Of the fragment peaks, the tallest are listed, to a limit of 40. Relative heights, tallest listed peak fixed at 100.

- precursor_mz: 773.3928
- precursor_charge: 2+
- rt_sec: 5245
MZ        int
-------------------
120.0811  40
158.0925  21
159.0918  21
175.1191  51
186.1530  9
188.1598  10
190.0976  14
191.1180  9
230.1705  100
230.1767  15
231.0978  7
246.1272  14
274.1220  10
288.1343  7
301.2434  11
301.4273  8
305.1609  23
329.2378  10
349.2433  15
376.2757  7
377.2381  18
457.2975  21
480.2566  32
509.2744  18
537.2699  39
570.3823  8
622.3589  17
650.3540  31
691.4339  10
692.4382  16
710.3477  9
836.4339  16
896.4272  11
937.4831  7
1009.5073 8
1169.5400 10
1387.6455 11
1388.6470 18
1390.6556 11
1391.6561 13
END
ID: (tmt)-FC(cam)IWTESAFR
Probability: 99%
Next best: n/a
Modifications: a TMT 6/10/11-plex tag on the N-terminus and carbamidomethylation on C2
Formula: C69[13C]4H105N16[15N]O18S
Theoretical neutral mass: 1544.7649 Da
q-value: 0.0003
Organism: Mus musculus
Measured neutral mass: 1544.771 Da
Residues whose order the peaks leave open: S7-F9
Annotation:
m/z 230.1705: whole tag
m/z 175.1191: y1
m/z 120.0811: imm(F)
m/z 537.2699: b2
m/z 480.2566: y4
m/z 650.3540: b3
m/z 305.1609: y2-17
m/z 158.0925: y1-17
m/z 159.0918: imm(W)
m/z 509.2744: a2
m/z 377.2381: b1
m/z 622.3589: a3
m/z 836.4339: b4
m/z 349.2433: a1
m/z 246.1272: int(C(cam)I-28)
m/z 896.4272: y7
m/z 1169.5400: y9
m/z 274.1220: int(C(cam)I)
m/z 710.3477: y6
m/z 1009.5073: y8
m/z 937.4831: b5
m/z 288.1343: int(WT)
m/z 231.0978: int(TE)

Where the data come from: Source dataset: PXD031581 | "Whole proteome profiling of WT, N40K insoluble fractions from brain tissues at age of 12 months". Sample organism: Mus musculus. Insoluble proteome of hippocampus from 12-month-old wild-type and N40K transgenic mice (splicing-related Alzheimer's disease model) was profiled to find protein changes in insoluble fractions. Samples were TMT-multiplexed and fractionated by basic pH reverse-phase chromatography before LC-MS/MS. Conditions of this sample: run type: fraction series; material: hippocampus; time: 12 months of age; extract: RIPA-insoluble fraction (8 M urea, 2% SDS); tmt mix: wild type and N40K transgenic; fraction: 34. The protease used was trypsin. Spectra from Q Exactive HF, fragmentation method HCD.